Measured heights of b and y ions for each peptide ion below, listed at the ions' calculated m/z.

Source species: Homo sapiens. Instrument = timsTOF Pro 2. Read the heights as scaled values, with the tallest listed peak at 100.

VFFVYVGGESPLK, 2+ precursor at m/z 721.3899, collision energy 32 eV
(1342.704 18%) y12
(1195.636 24%) y11
(1085.530 6%) b10
(1048.567 30%) y10
(998.498 6%) b9
(949.499 41%) y9
(869.456 9%) b8
(812.434 7%) b7
(786.436 40%) y8
(755.413 15%) b6
(687.367 100%) y7
(656.344 21%) b5
(630.346 22%) y6
(573.324 13%) y5
(493.281 20%) b4
(444.282 22%) y4
(394.213 56%) b3
(357.250 18%) y3
(260.197 15%) y2
(247.144 26%) b2

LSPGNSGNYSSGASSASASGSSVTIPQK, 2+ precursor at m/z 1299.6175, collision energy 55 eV
(1621.803 39%) y18
(890.400 56%) b9
(586.356 44%) y5
(485.308 100%) y4
(469.241 77%) b5
(372.224 76%) y3

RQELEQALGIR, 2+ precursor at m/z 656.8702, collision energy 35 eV
(1156.632 99%) y10
(1138.621 43%) b10
(1028.573 100%) y9
(968.516 49%) b8
(899.531 38%) y8
(855.432 50%) b7
(786.447 93%) y7
(784.395 64%) b6
(657.404 59%) y6
(656.336 59%) b5
(529.346 66%) y5
(288.203 91%) y2

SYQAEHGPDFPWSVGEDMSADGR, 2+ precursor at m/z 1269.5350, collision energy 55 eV
(1132.469 60%) b10
(985.401 90%) b9
(937.368 70%) y9
(773.321 72%) b7
(716.300 100%) b6
(347.167 61%) y3

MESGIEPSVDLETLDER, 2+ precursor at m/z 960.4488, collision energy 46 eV
(1572.775 4%) y14
(1402.670 18%) y12
(1273.627 49%) y11
(1176.574 8%) y10
(1158.535 37%) b11
(1089.542 16%) y9
(1045.451 5%) b10
(990.474 29%) y8
(930.424 25%) b9
(875.447 3%) y7
(831.355 20%) b8
(762.363 29%) y6
(744.323 20%) b7
(647.271 69%) b6
(633.320 58%) y5
(532.273 33%) y4
(518.228 100%) b5
(419.188 37%) y3
(405.144 26%) b4
(348.122 51%) b3
(304.162 31%) y2
(261.090 26%) b2